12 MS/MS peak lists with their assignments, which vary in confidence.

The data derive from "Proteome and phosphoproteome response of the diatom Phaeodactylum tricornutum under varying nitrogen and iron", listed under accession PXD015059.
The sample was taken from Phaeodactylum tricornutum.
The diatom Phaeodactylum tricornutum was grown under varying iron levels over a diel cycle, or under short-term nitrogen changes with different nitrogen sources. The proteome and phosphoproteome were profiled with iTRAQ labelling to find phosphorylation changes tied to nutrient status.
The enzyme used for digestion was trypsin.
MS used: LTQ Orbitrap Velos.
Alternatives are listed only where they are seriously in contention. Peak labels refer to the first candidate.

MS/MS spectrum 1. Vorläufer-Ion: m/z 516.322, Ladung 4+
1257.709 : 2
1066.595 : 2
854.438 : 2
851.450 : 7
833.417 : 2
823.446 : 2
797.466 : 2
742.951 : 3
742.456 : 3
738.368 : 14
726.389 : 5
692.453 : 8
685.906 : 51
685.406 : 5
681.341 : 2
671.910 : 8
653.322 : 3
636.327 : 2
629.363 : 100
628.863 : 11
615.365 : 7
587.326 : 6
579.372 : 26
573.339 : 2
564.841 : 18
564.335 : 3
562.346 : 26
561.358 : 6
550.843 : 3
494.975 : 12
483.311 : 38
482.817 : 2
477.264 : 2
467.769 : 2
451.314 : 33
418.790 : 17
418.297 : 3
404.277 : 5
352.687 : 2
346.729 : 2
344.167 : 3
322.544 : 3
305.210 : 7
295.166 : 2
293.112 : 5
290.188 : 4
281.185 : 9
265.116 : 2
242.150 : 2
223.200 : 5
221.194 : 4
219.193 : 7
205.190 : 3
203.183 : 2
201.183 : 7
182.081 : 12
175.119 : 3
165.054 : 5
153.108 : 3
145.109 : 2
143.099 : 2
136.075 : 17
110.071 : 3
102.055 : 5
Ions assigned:
451.314: y1 +K[+304.2054]
579.372: y2 +Q
290.188: y2(2+)
692.453: y3 +L
346.729: y3(2+)
404.277: b1 +[+304.2054]-V
418.790: b2(2+) +K[+304.2054]
483.311: b3(2+) +E
564.841: b4(2+) +Y
1257.709: b5 +E
629.363: b5(2+)
685.906: b6(2+) +L
561.358: y2-H2O
562.346: y2-NH3
797.466: b8-H2O(2+)
265.116: internal EY-CO
293.112: internal EY
102.055: Imm-E
136.075: Imm-Y
305.210: intact tag
Rank 1: [+304.2054]-VK[+304.2054]EYELLQK[+304.2054] [near certain, 99%]
Neutral mass: 2061.259 Da

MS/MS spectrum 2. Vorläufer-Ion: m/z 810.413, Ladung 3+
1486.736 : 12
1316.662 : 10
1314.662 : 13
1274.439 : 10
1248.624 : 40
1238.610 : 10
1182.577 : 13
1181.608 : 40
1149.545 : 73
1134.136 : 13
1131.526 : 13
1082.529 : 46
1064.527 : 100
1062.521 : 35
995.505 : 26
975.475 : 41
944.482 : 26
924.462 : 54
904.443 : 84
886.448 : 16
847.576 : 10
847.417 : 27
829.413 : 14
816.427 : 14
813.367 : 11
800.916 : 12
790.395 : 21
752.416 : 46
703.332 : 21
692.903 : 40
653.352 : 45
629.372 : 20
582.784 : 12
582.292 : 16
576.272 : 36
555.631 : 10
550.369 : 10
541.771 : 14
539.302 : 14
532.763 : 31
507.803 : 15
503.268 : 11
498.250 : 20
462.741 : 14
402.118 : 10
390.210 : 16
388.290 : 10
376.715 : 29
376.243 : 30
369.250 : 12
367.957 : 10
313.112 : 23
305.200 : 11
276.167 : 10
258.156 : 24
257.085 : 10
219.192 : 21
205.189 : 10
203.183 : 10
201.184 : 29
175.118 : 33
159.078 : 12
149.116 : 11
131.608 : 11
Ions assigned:
175.118: y1 +R
276.167: y2 +T
390.210: y3 +N
576.272: y5 +GE
790.395: y7 +TL
847.417: y8 +G
904.443: y9 +G
975.475: y10 +A
1062.521: y11 +S
1149.545: y12 +S
1248.624: y13 +V
376.243: b1 +[+304.2054]-A
539.302: b2 +Y
653.352: b4 +GG
752.416: b5 +V
924.462: b7 +GD
995.505: b8 +A
1082.529: b9 +S
1181.608: b10 +V
258.156: y2-H2O
829.413: y8-H2O
886.448: y9-H2O
1131.526: y12-H2O
1064.527: b9-H2O
Rank 1: [+304.2054]-AYGGVGDASVVSSAGGTLGENTR [near certain, 99%]
Neutral mass: 2428.217 Da

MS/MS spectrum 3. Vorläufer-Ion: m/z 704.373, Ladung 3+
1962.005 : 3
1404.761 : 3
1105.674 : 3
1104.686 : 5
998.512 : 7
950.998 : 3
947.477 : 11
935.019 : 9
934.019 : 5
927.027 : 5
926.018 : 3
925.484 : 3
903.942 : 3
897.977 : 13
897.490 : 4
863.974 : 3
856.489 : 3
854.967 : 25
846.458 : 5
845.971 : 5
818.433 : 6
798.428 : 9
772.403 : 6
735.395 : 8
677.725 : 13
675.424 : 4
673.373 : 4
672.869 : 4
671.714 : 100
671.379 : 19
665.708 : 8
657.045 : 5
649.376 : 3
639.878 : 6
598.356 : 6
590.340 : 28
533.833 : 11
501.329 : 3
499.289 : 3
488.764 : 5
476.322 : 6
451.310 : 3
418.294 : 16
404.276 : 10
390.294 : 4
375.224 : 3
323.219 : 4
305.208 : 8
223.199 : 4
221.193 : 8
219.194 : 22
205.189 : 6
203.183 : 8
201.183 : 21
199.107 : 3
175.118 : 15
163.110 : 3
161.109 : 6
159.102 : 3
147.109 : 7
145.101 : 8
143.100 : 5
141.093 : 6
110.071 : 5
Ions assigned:
175.118: y1 +R
735.395: y7
418.294: b1 +[+304.2054]-L
476.322: b3(2+) +TK[+304.2054]
533.833: b4(2+) +D
598.356: b5(2+) +E
925.484: b11(2+)
947.477: y9-H3PO4
798.428: y12-H3PO4(2+)
501.329: b2-H2O
639.878: b6-H3PO4(2+)
671.714: parent-H3PO4(3+)
649.376: internal TK[+304.2054]D
305.208: intact tag
Rank 1: [+304.2054]-LTK[+304.2054]DET[+79.9663]TTGTLSR [very likely, 85%]; [+304.2054]-LTK[+304.2054]DETTTGT[+79.9663]LSR [long shot, 5%]; [+304.2054]-LTK[+304.2054]DETTTGTLS[+79.9663]R [long shot, 5%]
Neutral mass: 2110.097 Da

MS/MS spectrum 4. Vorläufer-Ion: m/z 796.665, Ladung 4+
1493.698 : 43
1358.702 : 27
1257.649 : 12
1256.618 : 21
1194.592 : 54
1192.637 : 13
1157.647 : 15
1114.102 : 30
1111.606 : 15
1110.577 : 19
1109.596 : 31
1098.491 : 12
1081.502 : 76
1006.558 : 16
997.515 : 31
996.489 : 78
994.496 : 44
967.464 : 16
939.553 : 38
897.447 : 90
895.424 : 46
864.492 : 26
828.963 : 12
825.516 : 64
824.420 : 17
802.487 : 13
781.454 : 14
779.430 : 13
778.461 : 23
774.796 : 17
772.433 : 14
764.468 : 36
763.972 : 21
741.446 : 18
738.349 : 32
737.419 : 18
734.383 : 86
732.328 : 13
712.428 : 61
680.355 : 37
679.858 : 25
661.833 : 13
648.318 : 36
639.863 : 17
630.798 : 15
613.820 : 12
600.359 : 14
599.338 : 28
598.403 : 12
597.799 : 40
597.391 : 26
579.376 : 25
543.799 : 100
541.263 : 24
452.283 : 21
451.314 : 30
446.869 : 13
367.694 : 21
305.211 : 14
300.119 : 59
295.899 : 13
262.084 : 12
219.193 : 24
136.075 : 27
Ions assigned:
734.383: y6
367.694: y6(2+)
897.447: y7 +Y
1109.596: y9 +IV
1256.618: y10 +M[+15.9949]
452.283: b1 +[+304.2054]-F
599.338: b2 +F
712.428: b3 +L
825.516: b4 +I
939.553: b5 +N
1157.647: b7 +M[+15.9949]A
1358.702: b10 +SGG
1192.637: y10-CH4SO
136.075: Imm-Y
305.211: intact tag
Rank 1: [+304.2054]-FFLINM[+15.9949]ASGGLAGAGSLM[+15.9949]IVYPLDYAR [very likely, 90%]
Neutral mass: 3182.631 Da

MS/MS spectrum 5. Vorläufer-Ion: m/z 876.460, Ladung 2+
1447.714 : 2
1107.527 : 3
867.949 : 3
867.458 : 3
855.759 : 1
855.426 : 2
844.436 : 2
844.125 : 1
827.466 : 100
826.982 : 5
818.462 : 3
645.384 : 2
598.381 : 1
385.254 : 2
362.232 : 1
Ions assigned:
385.254: y3 +PLR
598.381: y5 +GR
1107.527: y10
362.232: b1 +[+304.2054]-G
645.384: b4 +PSV
827.466: parent-H3PO4(2+)
867.458: parent-H2O(2+)
867.949: parent-NH3(2+)
Rank 1: [+304.2054]-GPSVPS[+79.9663]TGSGRPLR [long shot, 35%]; [+304.2054]-GPSVPSTGS[+79.9663]GRPLR [long shot, 35%]; [+304.2054]-GPSVPST[+79.9663]GSGRPLR [long shot, 15%]
Neutral mass: 1750.905 Da

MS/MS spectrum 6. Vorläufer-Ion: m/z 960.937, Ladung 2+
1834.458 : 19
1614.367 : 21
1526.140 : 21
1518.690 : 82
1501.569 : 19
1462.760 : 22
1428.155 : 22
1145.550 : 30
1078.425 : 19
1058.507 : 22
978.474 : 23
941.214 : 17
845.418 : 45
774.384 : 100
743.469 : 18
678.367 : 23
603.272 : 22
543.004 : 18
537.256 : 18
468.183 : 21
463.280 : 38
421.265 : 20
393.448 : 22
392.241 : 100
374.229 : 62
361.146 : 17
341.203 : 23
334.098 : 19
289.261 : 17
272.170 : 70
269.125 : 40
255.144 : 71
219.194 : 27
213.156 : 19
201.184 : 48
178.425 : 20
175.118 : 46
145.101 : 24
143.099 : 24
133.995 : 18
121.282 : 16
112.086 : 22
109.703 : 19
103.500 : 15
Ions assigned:
175.118: y1 +R
272.170: y2 +P
774.384: y7
845.418: y8 +A
392.241: b1 +[+304.2054]-S
463.280: b2 +A
678.367: b4 +TN
255.144: y2-NH3
978.474: b8-H3PO4
269.125: internal PGN
112.086: Imm-R-NH3
Rank 1: [+304.2054]-SATNSSGS[+79.9663]APGNFSPR [long shot, 35%]; [+304.2054]-SATNSS[+79.9663]GSAPGNFSPR [long shot, 35%]; [+304.2054]-SATNS[+79.9663]SGSAPGNFSPR [long shot, 25%]
Neutral mass: 1919.859 Da

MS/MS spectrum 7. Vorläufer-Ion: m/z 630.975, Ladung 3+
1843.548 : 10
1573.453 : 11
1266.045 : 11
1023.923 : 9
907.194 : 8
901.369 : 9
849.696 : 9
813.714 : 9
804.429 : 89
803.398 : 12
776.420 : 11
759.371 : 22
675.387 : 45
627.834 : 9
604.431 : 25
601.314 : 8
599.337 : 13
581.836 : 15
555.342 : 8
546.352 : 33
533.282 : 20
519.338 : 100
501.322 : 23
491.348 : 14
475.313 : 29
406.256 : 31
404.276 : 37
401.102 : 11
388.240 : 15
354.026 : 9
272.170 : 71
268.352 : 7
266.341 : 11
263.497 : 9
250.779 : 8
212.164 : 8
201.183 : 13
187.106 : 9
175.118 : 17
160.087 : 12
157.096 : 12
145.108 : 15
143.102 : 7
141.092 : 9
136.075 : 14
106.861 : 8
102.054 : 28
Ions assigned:
175.118: y1 +R
272.170: y2 +P
901.369: y7
404.276: b1 +[+304.2054]-V
475.313: b2 +A
546.352: b3 +A
675.387: b4 +E
804.429: b5 +E
803.398: y7-H3PO4
102.054: Imm-E
136.075: Imm-Y
Rank 1: [+304.2054]-VAAEEVSPSYTT[+79.9663]PR [likely, 75%]; [+304.2054]-VAAEEVSPS[+79.9663]YTTPR [long shot, 10%]; [+304.2054]-VAAEEVSPSYT[+79.9663]TPR [long shot, 10%]
Neutral mass: 1889.903 Da

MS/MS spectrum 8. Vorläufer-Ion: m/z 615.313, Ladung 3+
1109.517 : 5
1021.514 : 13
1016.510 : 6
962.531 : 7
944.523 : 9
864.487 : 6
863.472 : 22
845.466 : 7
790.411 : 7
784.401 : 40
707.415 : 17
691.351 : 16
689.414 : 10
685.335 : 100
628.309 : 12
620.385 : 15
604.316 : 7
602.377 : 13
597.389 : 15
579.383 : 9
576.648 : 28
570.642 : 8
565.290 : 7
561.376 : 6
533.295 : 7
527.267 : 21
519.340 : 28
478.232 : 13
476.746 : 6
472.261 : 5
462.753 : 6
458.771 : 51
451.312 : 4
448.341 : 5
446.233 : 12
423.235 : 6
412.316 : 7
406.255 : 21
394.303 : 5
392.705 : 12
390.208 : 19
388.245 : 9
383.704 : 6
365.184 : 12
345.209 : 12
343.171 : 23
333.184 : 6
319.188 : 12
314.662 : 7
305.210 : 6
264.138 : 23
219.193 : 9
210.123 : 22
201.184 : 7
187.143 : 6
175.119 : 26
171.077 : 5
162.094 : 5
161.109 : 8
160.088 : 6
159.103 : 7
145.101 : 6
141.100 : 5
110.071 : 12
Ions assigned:
175.119: y1 +R
390.208: y3 +SQ
527.267: y4 +H
264.138: y4(2+)
628.309: y5 +T
314.662: y5(2+)
685.335: y6 +G
343.171: y6(2+)
784.401: y7 +V
392.705: y7(2+)
406.255: b1 +[+304.2054]-T
519.340: b2 +L
620.385: b3 +T
707.415: b4 +S
383.704: y7-H2O(2+)
476.746: y9-H3PO4(2+)
602.377: b3-H2O
689.414: b4-H2O
863.472: b6-H3PO4
962.531: b7-H3PO4
110.071: Imm-H
305.210: intact tag
Rank 1: [+304.2054]-TLTSSS[+79.9663]VVGTHSQR [likely, 65%]; [+304.2054]-TLTSS[+79.9663]SVVGTHSQR [long shot, 20%]; [+304.2054]-TLTS[+79.9663]SSVVGTHSQR [long shot, 10%]
Neutral mass: 1842.917 Da

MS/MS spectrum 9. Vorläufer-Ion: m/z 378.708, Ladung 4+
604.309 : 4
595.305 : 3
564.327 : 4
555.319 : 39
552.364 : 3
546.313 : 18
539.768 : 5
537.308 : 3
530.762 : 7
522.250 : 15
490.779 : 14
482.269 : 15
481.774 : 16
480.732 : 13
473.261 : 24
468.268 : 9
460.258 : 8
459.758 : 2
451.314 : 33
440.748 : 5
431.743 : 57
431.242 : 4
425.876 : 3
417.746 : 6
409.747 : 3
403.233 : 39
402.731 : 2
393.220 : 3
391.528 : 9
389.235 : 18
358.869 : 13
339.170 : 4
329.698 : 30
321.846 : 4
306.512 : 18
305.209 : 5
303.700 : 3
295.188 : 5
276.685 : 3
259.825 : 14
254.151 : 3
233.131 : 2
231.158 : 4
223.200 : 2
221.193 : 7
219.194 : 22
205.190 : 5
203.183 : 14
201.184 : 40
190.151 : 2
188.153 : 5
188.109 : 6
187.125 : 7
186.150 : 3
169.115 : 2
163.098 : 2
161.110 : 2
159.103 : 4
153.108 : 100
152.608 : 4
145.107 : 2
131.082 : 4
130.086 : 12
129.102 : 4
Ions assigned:
451.314: y1 +K[+304.2054]
552.364: y2 +T
276.685: y2(2+)
231.158: b1(2+) +[+304.2054]-R
295.188: b2(2+) +Q
480.732: b5(2+) +S[+79.9663]FG
329.698: b3-H3PO4(2+)
403.233: b4-H3PO4(2+)
431.743: b5-H3PO4(2+)
482.269: b6-H3PO4(2+)
522.250: b6-H2O(2+)
305.209: intact tag
Rank 1: [+304.2054]-RQS[+79.9663]FGTK[+304.2054] [near certain, 99%]
Neutral mass: 1510.803 Da

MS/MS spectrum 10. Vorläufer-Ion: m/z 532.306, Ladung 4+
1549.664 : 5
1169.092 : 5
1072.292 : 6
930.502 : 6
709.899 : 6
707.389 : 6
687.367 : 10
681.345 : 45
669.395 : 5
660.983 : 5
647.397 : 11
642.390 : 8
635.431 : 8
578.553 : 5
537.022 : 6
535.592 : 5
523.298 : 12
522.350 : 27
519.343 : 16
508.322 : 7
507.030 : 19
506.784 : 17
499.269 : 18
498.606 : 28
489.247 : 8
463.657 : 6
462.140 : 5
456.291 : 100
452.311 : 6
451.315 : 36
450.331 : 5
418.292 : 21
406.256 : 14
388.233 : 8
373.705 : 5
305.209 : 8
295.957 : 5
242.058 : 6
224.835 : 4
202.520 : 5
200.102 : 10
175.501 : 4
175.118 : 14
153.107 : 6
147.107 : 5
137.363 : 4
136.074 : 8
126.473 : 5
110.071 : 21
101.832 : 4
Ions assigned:
451.315: y1 +K[+304.2054]
522.350: y2 +A
635.431: y3 +L
406.256: b1 +[+304.2054]-T
519.343: b2 +L
647.397: b3 +Q
305.209: intact tag
Rank 1: [+304.2054]-TLQQAQALDAM[+15.9949]LAK[+304.2054] [very likely, 90%]
Neutral mass: 2125.195 Da

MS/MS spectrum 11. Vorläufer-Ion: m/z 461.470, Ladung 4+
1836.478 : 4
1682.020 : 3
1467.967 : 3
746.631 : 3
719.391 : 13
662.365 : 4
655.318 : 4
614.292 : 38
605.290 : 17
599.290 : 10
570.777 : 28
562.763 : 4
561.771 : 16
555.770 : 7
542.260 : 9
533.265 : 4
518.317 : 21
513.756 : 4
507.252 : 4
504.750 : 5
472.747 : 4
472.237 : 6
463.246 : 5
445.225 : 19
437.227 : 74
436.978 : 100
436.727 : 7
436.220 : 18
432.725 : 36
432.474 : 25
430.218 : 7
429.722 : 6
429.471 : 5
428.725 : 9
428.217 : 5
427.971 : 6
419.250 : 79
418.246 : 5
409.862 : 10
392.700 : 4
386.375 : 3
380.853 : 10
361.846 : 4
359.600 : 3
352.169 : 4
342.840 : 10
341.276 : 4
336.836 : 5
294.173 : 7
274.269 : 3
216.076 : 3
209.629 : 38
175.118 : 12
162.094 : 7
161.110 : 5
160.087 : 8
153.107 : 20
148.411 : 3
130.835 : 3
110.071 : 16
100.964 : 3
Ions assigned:
175.118: y1 +R
418.246: y3 +SR
209.629: y3(2+)
419.250: b1 +[+304.2054]-N
518.317: b2 +V
662.365: b4 +SG
719.391: b5 +G
428.725: b6(2+) +H
472.237: b7(2+) +S
605.290: b9(2+) +VS[+79.9663]
352.169: y6-H3PO4(2+)
445.225: y8-H3PO4(2+)
513.756: y9-H3PO4(2+)
542.260: y10-H3PO4(2+)
570.777: y11-H3PO4(2+)
614.292: y12-H3PO4(2+)
463.246: b7-H2O(2+)
436.978: parent-H3PO4(4+)
110.071: Imm-H
437.227: parent-H3PO4(4+)+i
Rank 1: [+304.2054]-NVSGGHSVS[+79.9663]SESRR [toss-up, 40%]; [+304.2054]-NVSGGHSVSS[+79.9663]ESRR [long shot, 35%]; [+304.2054]-NVSGGHS[+79.9663]VSSESRR [long shot, 5%]; [+304.2054]-NVSGGHSVSSES[+79.9663]RR [long shot, 5%]
Neutral mass: 1841.851 Da

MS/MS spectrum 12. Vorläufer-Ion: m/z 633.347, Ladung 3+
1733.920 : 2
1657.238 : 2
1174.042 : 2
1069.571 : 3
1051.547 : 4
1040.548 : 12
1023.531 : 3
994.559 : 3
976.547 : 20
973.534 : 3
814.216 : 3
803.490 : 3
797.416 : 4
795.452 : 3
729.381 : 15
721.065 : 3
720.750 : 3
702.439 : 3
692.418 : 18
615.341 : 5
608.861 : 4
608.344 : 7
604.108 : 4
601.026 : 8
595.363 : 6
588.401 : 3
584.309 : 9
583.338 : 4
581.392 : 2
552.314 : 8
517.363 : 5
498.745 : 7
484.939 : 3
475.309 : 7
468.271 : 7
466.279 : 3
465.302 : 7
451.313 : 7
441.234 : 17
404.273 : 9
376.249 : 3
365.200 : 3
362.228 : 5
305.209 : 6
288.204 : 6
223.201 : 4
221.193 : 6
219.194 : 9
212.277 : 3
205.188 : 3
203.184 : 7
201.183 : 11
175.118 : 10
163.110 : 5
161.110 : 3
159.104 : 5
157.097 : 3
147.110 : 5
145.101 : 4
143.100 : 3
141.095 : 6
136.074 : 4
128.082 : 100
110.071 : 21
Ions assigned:
451.313: y1 +K[+304.2054]
595.363: y3 +SG
692.418: y4 +P
973.534: y7 +GSH
468.271: b1 +[+304.2054]-Y
615.341: b2 +F
729.381: b3 +N
1069.571: b7
1051.547: b7-H2O
110.071: Imm-H
136.074: Imm-Y
305.209: intact tag
Rank 1: [+304.2054]-YFNPVGSHPSGK[+304.2054] [near certain, 99%]
Neutral mass: 1897.019 Da